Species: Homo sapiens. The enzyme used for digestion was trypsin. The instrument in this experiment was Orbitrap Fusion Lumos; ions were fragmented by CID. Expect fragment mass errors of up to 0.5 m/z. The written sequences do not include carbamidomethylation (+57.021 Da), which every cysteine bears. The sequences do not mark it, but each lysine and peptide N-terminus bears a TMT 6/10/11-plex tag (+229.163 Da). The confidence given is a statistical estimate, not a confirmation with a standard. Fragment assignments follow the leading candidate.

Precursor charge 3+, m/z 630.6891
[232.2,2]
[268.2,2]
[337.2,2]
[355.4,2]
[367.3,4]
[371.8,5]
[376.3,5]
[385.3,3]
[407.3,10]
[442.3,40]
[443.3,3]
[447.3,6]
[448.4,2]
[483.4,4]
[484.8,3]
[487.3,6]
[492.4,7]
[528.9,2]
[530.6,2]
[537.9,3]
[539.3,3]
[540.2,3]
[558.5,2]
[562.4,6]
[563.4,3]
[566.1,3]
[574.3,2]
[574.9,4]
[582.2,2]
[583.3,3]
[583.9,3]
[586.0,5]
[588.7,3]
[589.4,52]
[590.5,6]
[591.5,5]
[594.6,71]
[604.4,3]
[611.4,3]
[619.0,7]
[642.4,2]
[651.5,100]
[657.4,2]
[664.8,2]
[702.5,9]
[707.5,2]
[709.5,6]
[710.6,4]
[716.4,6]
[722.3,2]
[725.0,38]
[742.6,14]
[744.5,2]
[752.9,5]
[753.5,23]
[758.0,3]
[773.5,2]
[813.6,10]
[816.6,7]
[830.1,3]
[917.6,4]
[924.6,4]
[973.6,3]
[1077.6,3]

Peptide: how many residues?
Residues: 15.

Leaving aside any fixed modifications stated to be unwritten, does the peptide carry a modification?
No.

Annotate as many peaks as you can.
y2+ = 232.2, b6++ = 407.3, y4+ = 442.3, y4+ isotope = 443.3, b7++ = 487.3, b8++ = 537.9, y9++ = 539.3, b3+ = 558.5, y10++ = 574.9, y5+ = 589.4, y5+ isotope = 590.5, b9++ = 594.6, b4-H2O+ = 611.4, b10++ = 651.5, y6+ = 702.5, b11++ = 725.0, b5+ = 742.6, b6+ = 813.6, y7+ = 816.6, b13++ = 830.1, y8+ = 917.6, b7+ = 973.6, y9+ = 1077.6

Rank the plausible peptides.
IQSAIACTNIFPLGR - high, 99%